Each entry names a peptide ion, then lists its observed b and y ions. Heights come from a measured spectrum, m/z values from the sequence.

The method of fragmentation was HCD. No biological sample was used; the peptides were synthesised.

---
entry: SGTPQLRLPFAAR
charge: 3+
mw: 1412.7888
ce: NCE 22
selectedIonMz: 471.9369
ions:
  - mz: 145.061
    y: 30
    assignment: "b2"
  - mz: 246.108
    y: 110
    assignment: "b3"
  - mz: 281.161
    y: 40
    assignment: "y5 2+"
  - mz: 317.193
    y: 10
    assignment: "y3"
  - mz: 415.753
    y: 20
    assignment: "y7 2+"
  - mz: 427.248
    y: 30
    assignment: "b8 2+"
  - mz: 464.262
    y: 20
    assignment: "y4"
  - mz: 472.295
    y: 120
    assignment: "y8 2+"
  - mz: 536.325
    y: 60
    assignment: "y9 2+"
  - mz: 561.314
    y: 90
    assignment: "y5"
  - mz: 584.851
    y: 1000
    assignment: "y10 2+"
  - mz: 635.375
    y: 90
    assignment: "y11 2+"
  - mz: 663.886
    y: 70
    assignment: "y12 2+"

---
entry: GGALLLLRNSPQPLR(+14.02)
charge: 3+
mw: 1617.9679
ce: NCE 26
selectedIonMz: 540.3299
ions:
  - mz: 186.087
    y: 130
    assignment: "b3"
  - mz: 189.135
    y: 10
    assignment: "y1"
  - mz: 299.171
    y: 170
    assignment: "b4"
  - mz: 312.695
    y: 50
    assignment: "y5 2+"
  - mz: 399.271
    y: 80
    assignment: "y3"
  - mz: 412.255
    y: 100
    assignment: "b5"
  - mz: 491.283
    y: 100
    assignment: "y8 2+"
  - mz: 498.303
    y: 20
    assignment: "b10 2+"
  - mz: 525.340
    y: 50
    assignment: "b6"
  - mz: 527.330
    y: 20
    assignment: "y4"
  - mz: 547.825
    y: 400
    assignment: "y9 2+"
  - mz: 604.367
    y: 880
    assignment: "y10 2+"
  - mz: 624.383
    y: 110
    assignment: "y5"
  - mz: 638.424
    y: 10
    assignment: "b7"
  - mz: 660.909
    y: 1000
    assignment: "y11 2+"
  - mz: 717.451
    y: 190
    assignment: "y12 2+"
  - mz: 752.970
    y: 30
    assignment: "y13 2+"
  - mz: 825.458
    y: 30
    assignment: "y7"
  - mz: 995.600
    y: 30
    assignment: "b10"

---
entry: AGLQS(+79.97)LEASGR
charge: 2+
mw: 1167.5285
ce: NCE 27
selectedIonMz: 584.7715
ions:
  - mz: 175.119
    y: 150
    assignment: "y1"
  - mz: 232.140
    y: 230
    assignment: "y2"
  - mz: 242.150
    y: 930
    assignment: "b3"
  - mz: 319.172
    y: 360
    assignment: "y3"
  - mz: 370.208
    y: 260
    assignment: "b4"
  - mz: 390.210
    y: 730
    assignment: "y4"
  - mz: 464.200
    y: 490
    assignment: "y8 2+"
  - mz: 519.252
    y: 1000
    assignment: "y5"
  - mz: 520.742
    y: 300
    assignment: "y9 2+"
  - mz: 632.336
    y: 430
    assignment: "y6"
  - mz: 799.335
    y: 790
    assignment: "y7"

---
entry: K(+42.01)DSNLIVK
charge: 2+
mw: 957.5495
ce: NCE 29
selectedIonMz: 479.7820
ions:
  - mz: 147.113
    y: 980
    assignment: "y1"
  - mz: 246.181
    y: 660
    assignment: "y2"
  - mz: 286.140
    y: 420
    assignment: "b2"
  - mz: 359.265
    y: 170
    assignment: "y3"
  - mz: 373.172
    y: 90
    assignment: "b3"
  - mz: 472.349
    y: 70
    assignment: "y4"
  - mz: 487.215
    y: 130
    assignment: "b4"
  - mz: 586.392
    y: 100
    assignment: "y5"
  - mz: 600.299
    y: 520
    assignment: "b5"
  - mz: 673.424
    y: 840
    assignment: "y6"
  - mz: 713.383
    y: 150
    assignment: "b6"
  - mz: 788.451
    y: 1000
    assignment: "y7"
  - mz: 812.451
    y: 70
    assignment: "b7"

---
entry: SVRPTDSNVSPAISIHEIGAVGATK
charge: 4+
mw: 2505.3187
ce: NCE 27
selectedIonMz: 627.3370
ions:
  - mz: 147.113
    y: 10
    assignment: "y1"
  - mz: 187.108
    y: 30
    assignment: "b2"
  - mz: 248.160
    y: 20
    assignment: "y2"
  - mz: 343.209
    y: 30
    assignment: "b3"
  - mz: 372.188
    y: 20
    assignment: "b7 2+"
  - mz: 376.219
    y: 30
    assignment: "y4"
  - mz: 429.209
    y: 100
    assignment: "b8 2+"
  - mz: 475.287
    y: 10
    assignment: "y5"
  - mz: 478.743
    y: 200
    assignment: "b9 2+"
  - mz: 488.612
    y: 300
    assignment: "y15 3+"
  - mz: 491.769
    y: 20
    assignment: "y10 2+"
  - mz: 517.623
    y: 100
    assignment: "y16 3+"
  - mz: 522.259
    y: 160
    assignment: "b10 2+"
  - mz: 548.311
    y: 10
    assignment: "y11 2+"
  - mz: 591.828
    y: 50
    assignment: "y12 2+"
  - mz: 603.346
    y: 50
    assignment: "y7"
  - mz: 648.370
    y: 80
    assignment: "y13 2+"
  - mz: 656.336
    y: 50
    assignment: "b6"
  - mz: 683.888
    y: 80
    assignment: "y14 2+"
  - mz: 716.430
    y: 30
    assignment: "y8"
  - mz: 732.414
    y: 1000
    assignment: "y15 2+"
  - mz: 743.368
    y: 50
    assignment: "b7"
  - mz: 774.080
    y: 10
    assignment: "y23 3+"
  - mz: 775.930
    y: 480
    assignment: "y16 2+"
  - mz: 825.465
    y: 60
    assignment: "y17 2+"
  - mz: 845.473
    y: 40
    assignment: "y9"
  - mz: 857.411
    y: 370
    assignment: "b8"
  - mz: 956.480
    y: 80
    assignment: "b9"
  - mz: 982.532
    y: 70
    assignment: "y10"
  - mz: 1043.512
    y: 60
    assignment: "b10"
  - mz: 1095.616
    y: 10
    assignment: "y11"
  - mz: 1182.648
    y: 30
    assignment: "y12"

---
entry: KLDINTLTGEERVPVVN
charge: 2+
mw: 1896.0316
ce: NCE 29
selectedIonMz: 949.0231
ions:
  - mz: 133.061
    y: 60
    assignment: "y1"
  - mz: 232.129
    y: 140
    assignment: "y2"
  - mz: 242.186
    y: 90
    assignment: "b2"
  - mz: 357.213
    y: 310
    assignment: "b3"
  - mz: 428.250
    y: 390
    assignment: "y4"
  - mz: 470.297
    y: 210
    assignment: "b4"
  - mz: 527.319
    y: 40
    assignment: "y5"
  - mz: 584.340
    y: 80
    assignment: "b5"
  - mz: 683.420
    y: 90
    assignment: "y6"
  - mz: 685.388
    y: 140
    assignment: "b6"
  - mz: 685.867
    y: 80
    assignment: "b12 2+"
  - mz: 735.402
    y: 170
    assignment: "b13 2+"
  - mz: 783.928
    y: 110
    assignment: "b14 2+"
  - mz: 798.472
    y: 220
    assignment: "b7"
  - mz: 812.462
    y: 210
    assignment: "y7"
  - mz: 833.462
    y: 600
    assignment: "b15 2+"
  - mz: 882.996
    y: 1000
    assignment: "b16 2+"
  - mz: 899.520
    y: 150
    assignment: "b8"
  - mz: 998.527
    y: 420
    assignment: "y9"
  - mz: 1085.584
    y: 80
    assignment: "b10"
  - mz: 1099.574
    y: 580
    assignment: "y10"
  - mz: 1212.658
    y: 240
    assignment: "y11"
  - mz: 1214.626
    y: 40
    assignment: "b11"
  - mz: 1313.706
    y: 200
    assignment: "y12"
  - mz: 1370.727
    y: 40
    assignment: "b12"
  - mz: 1427.749
    y: 200
    assignment: "y13"
  - mz: 1469.796
    y: 100
    assignment: "b13"
  - mz: 1540.833
    y: 40
    assignment: "y14"

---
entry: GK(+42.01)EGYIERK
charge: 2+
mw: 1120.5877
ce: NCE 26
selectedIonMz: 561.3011
ions:
  - mz: 147.113
    y: 40
    assignment: "y1"
  - mz: 228.134
    y: 740
    assignment: "b2"
  - mz: 303.214
    y: 190
    assignment: "y2"
  - mz: 357.177
    y: 240
    assignment: "b3"
  - mz: 414.198
    y: 30
    assignment: "b4"
  - mz: 432.257
    y: 130
    assignment: "y3"
  - mz: 447.738
    y: 120
    assignment: "y7 2+"
  - mz: 488.248
    y: 30
    assignment: "b8 2+"
  - mz: 532.790
    y: 130
    assignment: "y8 2+"
  - mz: 545.341
    y: 200
    assignment: "y4"
  - mz: 577.262
    y: 50
    assignment: "b5"
  - mz: 690.346
    y: 30
    assignment: "b6"
  - mz: 708.404
    y: 120
    assignment: "y5"
  - mz: 765.425
    y: 710
    assignment: "y6"
  - mz: 819.388
    y: 50
    assignment: "b7"
  - mz: 894.468
    y: 1000
    assignment: "y7"
  - mz: 975.489
    y: 70
    assignment: "b8"

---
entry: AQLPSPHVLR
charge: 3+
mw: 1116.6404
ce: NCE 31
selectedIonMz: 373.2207
ions:
  - mz: 175.119
    y: 120
    assignment: "y1"
  - mz: 200.103
    y: 610
    assignment: "b2"
  - mz: 262.669
    y: 420
    assignment: "y4 2+"
  - mz: 288.203
    y: 120
    assignment: "y2"
  - mz: 311.195
    y: 1000
    assignment: "y5 2+"
  - mz: 313.187
    y: 30
    assignment: "b3"
  - mz: 354.711
    y: 170
    assignment: "y6 2+"
  - mz: 387.271
    y: 300
    assignment: "y3"
  - mz: 403.238
    y: 410
    assignment: "y7 2+"
  - mz: 459.780
    y: 60
    assignment: "y8 2+"
  - mz: 524.330
    y: 260
    assignment: "y4"
  - mz: 621.383
    y: 870
    assignment: "y5"
  - mz: 708.415
    y: 490
    assignment: "y6"
  - mz: 805.468
    y: 320
    assignment: "y7"

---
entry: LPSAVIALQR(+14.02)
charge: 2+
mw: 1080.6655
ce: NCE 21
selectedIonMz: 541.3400
ions:
  - mz: 189.135
    y: 50
    assignment: "y1"
  - mz: 211.144
    y: 160
    assignment: "b2"
  - mz: 298.176
    y: 50
    assignment: "b3"
  - mz: 317.193
    y: 50
    assignment: "y2"
  - mz: 357.237
    y: 10
    assignment: "y6 2+"
  - mz: 369.213
    y: 130
    assignment: "b4"
  - mz: 430.277
    y: 130
    assignment: "y3"
  - mz: 436.272
    y: 40
    assignment: "y8 2+"
  - mz: 468.282
    y: 290
    assignment: "b5"
  - mz: 484.798
    y: 1000
    assignment: "y9 2+"
  - mz: 501.314
    y: 290
    assignment: "y4"
  - mz: 581.366
    y: 150
    assignment: "b6"
  - mz: 614.398
    y: 500
    assignment: "y5"
  - mz: 652.403
    y: 60
    assignment: "b7"
  - mz: 713.467
    y: 230
    assignment: "y6"
  - mz: 765.487
    y: 30
    assignment: "b8"
  - mz: 784.504
    y: 90
    assignment: "y7"
  - mz: 871.536
    y: 340
    assignment: "y8"
  - mz: 893.545
    y: 20
    assignment: "b9"
  - mz: 968.589
    y: 40
    assignment: "y9"

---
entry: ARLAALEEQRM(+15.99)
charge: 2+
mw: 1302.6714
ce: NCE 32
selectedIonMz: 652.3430
ions:
  - mz: 166.053
    y: 333
    assignment: "y1"
  - mz: 228.146
    y: 333
    assignment: "b2"
  - mz: 450.213
    y: 333
    assignment: "y3"
  - mz: 569.820
    y: 833
    assignment: "b10 2+"
  - mz: 596.388
    y: 333
    assignment: "b6"
  - mz: 725.430
    y: 667
    assignment: "b7"
  - mz: 854.473
    y: 1000
    assignment: "b8"
  - mz: 892.419
    y: 167
    assignment: "y7"
  - mz: 982.532
    y: 333
    assignment: "b9"

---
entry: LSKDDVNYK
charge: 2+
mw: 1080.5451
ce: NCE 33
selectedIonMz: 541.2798
ions:
  - mz: 147.113
    y: 240
    assignment: "y1"
  - mz: 201.123
    y: 130
    assignment: "b2"
  - mz: 310.176
    y: 220
    assignment: "y2"
  - mz: 329.218
    y: 20
    assignment: "b3"
  - mz: 424.219
    y: 230
    assignment: "y3"
  - mz: 441.222
    y: 530
    assignment: "y7 2+"
  - mz: 444.245
    y: 50
    assignment: "b4"
  - mz: 484.738
    y: 800
    assignment: "y8 2+"
  - mz: 523.287
    y: 240
    assignment: "y4"
  - mz: 559.272
    y: 60
    assignment: "b5"
  - mz: 638.314
    y: 250
    assignment: "y5"
  - mz: 658.341
    y: 50
    assignment: "b6"
  - mz: 753.341
    y: 1000
    assignment: "y6"
  - mz: 772.384
    y: 70
    assignment: "b7"
  - mz: 881.436
    y: 370
    assignment: "y7"
  - mz: 935.447
    y: 30
    assignment: "b8"
  - mz: 968.468
    y: 440
    assignment: "y8"

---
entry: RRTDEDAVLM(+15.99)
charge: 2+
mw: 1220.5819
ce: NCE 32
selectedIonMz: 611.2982
ions:
  - mz: 166.053
    y: 421
    assignment: "y1"
  - mz: 279.137
    y: 342
    assignment: "y2"
  - mz: 329.667
    y: 53
    assignment: "b5 2+"
  - mz: 387.180
    y: 1000
    assignment: "b6 2+"
  - mz: 422.699
    y: 368
    assignment: "b7 2+"
  - mz: 449.243
    y: 53
    assignment: "y4"
  - mz: 472.233
    y: 763
    assignment: "b8 2+"
  - mz: 528.775
    y: 553
    assignment: "b9 2+"
  - mz: 529.284
    y: 421
    assignment: "b4"
  - mz: 773.354
    y: 158
    assignment: "b6"
  - mz: 844.391
    y: 79
    assignment: "b7"
  - mz: 943.459
    y: 132
    assignment: "b8"
  - mz: 1056.543
    y: 53
    assignment: "b9"